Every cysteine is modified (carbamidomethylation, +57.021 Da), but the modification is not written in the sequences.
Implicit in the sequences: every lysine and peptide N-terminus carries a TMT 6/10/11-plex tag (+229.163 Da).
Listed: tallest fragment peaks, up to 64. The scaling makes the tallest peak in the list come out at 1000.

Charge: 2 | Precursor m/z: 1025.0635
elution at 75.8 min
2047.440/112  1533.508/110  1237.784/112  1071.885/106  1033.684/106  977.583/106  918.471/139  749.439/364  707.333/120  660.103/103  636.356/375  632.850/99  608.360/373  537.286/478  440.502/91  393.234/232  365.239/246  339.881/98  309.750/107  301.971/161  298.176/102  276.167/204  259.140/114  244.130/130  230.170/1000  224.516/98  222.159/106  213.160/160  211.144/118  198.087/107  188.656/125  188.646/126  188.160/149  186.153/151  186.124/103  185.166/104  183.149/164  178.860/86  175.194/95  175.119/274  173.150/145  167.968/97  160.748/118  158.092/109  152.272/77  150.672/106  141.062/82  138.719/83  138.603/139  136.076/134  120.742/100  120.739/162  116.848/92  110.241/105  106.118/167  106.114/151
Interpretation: YSGVLVANVPLSQSETR
Probability correct: 0.90
Chemical formula: C87[13C]4H150N23[15N]O29
Precursor mass error: +0.9 ppm
Explained intensity: 47%
Species: Drosophila melanogaster
Measured neutral mass: 2048.112 Da
Peak assignments: 175.119 y1+, 276.167 y2+, 707.333 y6+, 393.234 b1+, 537.286 b3+, 636.356 b4+, 749.439 b5+, 158.092 y1-NH3+, 259.140 y2-NH3+, 365.239 a1+, 608.360 a4+, 244.130 int SGV, 298.176 int PLS, 136.076 Y immonium, 230.170 whole tag

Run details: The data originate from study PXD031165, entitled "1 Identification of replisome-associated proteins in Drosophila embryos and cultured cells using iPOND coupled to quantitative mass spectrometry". This one is from Drosophila melanogaster. Conditions of this sample: material: whole embryos; time: 3-5 h after egg laying (post-MZT); extract: iPOND streptavidin pull-down of EdU-labelled nascent chromatin; multiplexed conditions: EdU pulse and thymidine chase replicates. Proteins were cut into peptides with trypsin. The method of fragmentation was HCD.